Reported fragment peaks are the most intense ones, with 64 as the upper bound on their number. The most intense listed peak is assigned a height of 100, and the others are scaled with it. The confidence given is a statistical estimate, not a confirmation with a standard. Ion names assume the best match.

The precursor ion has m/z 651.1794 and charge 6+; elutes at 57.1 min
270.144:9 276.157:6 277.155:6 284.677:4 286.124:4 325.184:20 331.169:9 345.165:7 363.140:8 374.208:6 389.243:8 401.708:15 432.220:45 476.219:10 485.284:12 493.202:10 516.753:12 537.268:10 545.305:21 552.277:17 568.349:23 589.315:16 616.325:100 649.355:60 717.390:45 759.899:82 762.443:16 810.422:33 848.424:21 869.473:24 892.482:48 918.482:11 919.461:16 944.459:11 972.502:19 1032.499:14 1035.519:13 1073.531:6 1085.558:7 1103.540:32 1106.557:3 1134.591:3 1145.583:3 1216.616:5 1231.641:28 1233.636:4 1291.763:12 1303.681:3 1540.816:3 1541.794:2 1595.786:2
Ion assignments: 276.157 -> y2, 389.243 -> y3, 649.355 -> y5, 325.184 -> y5 2+, 762.443 -> y6, 363.140 -> b3, 476.219 -> b4, 589.315 -> b5, 717.390 -> b6, 972.502 -> b26 3+, 1303.681 -> b12-NH3, 374.208 -> internal LPY
Suggested sequence: [Gln->pyro-Glu]-QNHILKQPALGHPGQRPDKEPNLAYEPQLPYIEK (confidence 90%)
Chemical formula: C177H273N49O51; Mass error: +1.3 ppm; Share of listed intensity explained: 24%; Cleavages seen: 9 of 33; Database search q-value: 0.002; Taxon: Mus musculus; Precursor neutral mass: 3901.033 Da; Order not shown by the fragments: Q1-H3, Q7-E26, P27-Q28, P30-Y31, E33-K34
Probable co-eluting peptide: ALMESKETAAAMATLGEAR (3+, m/z 650.99): 432.220 -> y4, 545.305 -> y5, 1032.499 -> b10, 1103.540 -> b11

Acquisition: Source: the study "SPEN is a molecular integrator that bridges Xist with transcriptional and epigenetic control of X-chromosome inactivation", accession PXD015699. The biological material was derived from Mus musculus. Nuclear extracts from 50 million cells, sonication and Benzonase digestion, overnight GFP-trap magnetic agarose immunoprecipitation, five washes. Sample details: material: nuclear extract; extract: GFP-trap immunoprecipitate. Protease: trypsin. MS instrument: Q Exactive HF-X | fragmentation: HCD.